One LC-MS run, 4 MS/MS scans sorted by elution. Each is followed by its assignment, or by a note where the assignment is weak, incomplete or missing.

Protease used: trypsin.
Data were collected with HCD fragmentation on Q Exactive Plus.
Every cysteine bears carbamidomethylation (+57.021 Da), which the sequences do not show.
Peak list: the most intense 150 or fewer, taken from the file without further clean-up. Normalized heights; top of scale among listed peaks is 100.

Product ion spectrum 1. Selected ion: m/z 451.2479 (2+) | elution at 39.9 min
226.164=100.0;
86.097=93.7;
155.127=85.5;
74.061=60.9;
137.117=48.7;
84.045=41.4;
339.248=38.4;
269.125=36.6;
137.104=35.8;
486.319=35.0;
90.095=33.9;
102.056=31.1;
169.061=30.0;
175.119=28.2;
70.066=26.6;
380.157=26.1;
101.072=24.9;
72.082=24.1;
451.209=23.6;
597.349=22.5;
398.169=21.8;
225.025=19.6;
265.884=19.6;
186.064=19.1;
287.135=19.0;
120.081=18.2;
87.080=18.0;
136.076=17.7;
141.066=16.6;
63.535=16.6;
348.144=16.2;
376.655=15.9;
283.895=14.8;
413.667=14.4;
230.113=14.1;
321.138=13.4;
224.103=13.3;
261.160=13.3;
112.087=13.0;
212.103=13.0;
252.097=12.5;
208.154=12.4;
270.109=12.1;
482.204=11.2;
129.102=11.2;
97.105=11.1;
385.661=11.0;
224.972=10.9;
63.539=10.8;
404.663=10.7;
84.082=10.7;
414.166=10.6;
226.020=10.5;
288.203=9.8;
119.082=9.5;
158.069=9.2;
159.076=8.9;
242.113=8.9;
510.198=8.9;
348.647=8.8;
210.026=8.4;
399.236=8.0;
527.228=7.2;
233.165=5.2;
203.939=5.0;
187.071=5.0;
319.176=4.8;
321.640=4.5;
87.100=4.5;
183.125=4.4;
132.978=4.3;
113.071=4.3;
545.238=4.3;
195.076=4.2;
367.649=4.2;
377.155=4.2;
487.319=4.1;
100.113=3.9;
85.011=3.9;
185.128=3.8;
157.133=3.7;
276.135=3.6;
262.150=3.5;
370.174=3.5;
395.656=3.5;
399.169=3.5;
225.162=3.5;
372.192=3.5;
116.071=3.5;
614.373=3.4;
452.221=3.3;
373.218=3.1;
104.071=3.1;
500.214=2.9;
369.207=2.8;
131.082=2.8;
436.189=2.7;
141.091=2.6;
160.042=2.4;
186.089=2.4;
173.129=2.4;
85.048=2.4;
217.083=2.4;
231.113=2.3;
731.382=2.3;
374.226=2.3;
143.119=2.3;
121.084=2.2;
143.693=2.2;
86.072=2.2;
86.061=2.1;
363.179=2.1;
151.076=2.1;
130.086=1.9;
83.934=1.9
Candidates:
1. EGTQFLAK(+8) (0.99)
Matched peaks: 74.061 is imm T, 84.045 is imm E-H2O, 85.048 is imm E-H2O M+1, 86.097 is imm L/I, 87.100 is imm L/I M+1, 101.072 is imm Q, 102.056 is a1, 120.081 is imm F, 121.084 is imm F M+1, 137.117 is y1-H2O, 155.127 is y1, 159.076 is a2, 169.061 is b2-H2O, 187.071 is b2, 208.154 is y2-H2O, 226.164 is y2, 269.125 is internal GTQ-H2O, 270.109 is b3-H2O, 287.135 is internal GTQ, 339.248 is y3, 398.169 is b4-H2O, 399.169 is b4-H2O M+1, 486.319 is y4, 487.319 is y4 M+1, 545.238 is b5-H2O, 597.349 is y5-NH3, 614.373 is y5

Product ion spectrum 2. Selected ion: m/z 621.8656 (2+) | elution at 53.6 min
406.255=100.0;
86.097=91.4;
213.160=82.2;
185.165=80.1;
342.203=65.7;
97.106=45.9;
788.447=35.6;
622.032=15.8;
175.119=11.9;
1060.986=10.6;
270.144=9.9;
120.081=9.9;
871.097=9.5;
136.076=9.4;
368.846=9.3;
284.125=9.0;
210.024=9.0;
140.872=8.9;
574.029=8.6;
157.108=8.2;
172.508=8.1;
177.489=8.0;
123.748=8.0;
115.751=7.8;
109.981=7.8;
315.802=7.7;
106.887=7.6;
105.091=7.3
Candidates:
1. IVEIPGEVPPGK(+8) (0.65)
Matched peaks: 86.097 is imm L/I, 185.165 is a2, 213.160 is b2, 284.125 is internal PGE, 342.203 is b3, 406.255 is y4, 788.447 is y8

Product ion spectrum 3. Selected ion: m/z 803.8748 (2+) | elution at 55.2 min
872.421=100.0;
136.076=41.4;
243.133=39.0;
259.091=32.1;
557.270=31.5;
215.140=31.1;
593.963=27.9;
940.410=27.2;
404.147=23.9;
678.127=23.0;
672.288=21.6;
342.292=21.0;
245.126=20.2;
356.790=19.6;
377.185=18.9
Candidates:
1. LEEEYAPFASDAEK(+8) (0.60)
Matched peaks: 136.076 is imm Y, 215.140 is a2, 243.133 is b2, 259.091 is internal EE, 557.270 is y5, 872.421 is y8

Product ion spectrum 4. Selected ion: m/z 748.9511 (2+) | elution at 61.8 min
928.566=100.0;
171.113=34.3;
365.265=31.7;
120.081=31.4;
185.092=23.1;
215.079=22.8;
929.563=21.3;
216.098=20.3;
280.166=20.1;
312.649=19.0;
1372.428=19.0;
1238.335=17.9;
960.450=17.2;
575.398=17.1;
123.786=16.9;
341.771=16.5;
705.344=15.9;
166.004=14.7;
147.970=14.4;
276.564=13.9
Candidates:
1. VATPSIPQQPIPLK(+8) (0.85)
Matched peaks: 171.113 is b2, 365.265 is y3, 575.398 is y5, 928.566 is y8, 929.563 is y8 M+1